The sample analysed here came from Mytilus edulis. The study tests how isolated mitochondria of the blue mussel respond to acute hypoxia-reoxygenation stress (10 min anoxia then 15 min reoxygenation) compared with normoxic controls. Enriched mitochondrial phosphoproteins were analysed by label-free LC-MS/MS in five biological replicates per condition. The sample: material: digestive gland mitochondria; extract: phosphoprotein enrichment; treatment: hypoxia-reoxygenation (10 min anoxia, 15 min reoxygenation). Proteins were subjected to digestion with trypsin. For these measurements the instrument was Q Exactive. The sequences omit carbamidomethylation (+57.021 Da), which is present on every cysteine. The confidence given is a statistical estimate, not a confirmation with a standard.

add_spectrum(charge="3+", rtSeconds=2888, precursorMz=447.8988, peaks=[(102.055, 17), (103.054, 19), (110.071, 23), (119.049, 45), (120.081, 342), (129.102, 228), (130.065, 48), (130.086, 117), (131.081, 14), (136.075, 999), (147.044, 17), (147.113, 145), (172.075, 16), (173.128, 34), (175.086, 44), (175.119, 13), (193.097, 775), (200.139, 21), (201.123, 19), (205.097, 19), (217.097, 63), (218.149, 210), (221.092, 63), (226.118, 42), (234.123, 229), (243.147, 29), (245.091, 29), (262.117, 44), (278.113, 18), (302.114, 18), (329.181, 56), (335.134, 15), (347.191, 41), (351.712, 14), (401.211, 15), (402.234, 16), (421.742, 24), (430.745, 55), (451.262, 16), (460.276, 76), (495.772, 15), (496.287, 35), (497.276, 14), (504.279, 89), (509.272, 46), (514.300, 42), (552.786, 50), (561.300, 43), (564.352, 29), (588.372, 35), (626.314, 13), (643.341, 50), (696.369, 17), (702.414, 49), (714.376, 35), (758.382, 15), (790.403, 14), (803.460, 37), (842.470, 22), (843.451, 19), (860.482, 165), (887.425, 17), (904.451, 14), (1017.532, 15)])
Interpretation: GYNFGTNKLEAK (99%)
Mods: none | Molecular formula: C60H92N16O19 | Precursor mass error: +1.6 ppm | Measured neutral mass: 1340.675 Da
Peak annotations: 147.113 y1+ | 218.149 y2+ | 347.191 y3+ | 460.276 y4+ | 588.372 y5+ | 702.414 y6+ | 351.712 y6++ | 803.460 y7+ | 402.234 y7++ | 860.482 y8+ | 430.745 y8++ | 504.279 y9++ | 561.300 y10++ | 221.092 b2+ | 335.134 b3+ | 129.102 y1-H2O+ | 130.086 y1-NH3+ | 200.139 y2-H2O+ | 201.123 y2-NH3+ | 329.181 y3-H2O+ | 842.470 y8-H2O+ | 843.451 y8-NH3+ | 421.742 y8-H2O++ | 552.786 y10-NH3++ | 193.097 a2+ | 205.097 int. FG | 234.123 int. NF-CO | 243.147 int. NK | 262.117 int. NF | 278.113 int. YN | 401.211 int. GTNK | 102.055 imm. E | 120.081 imm. F | 136.075 imm. Y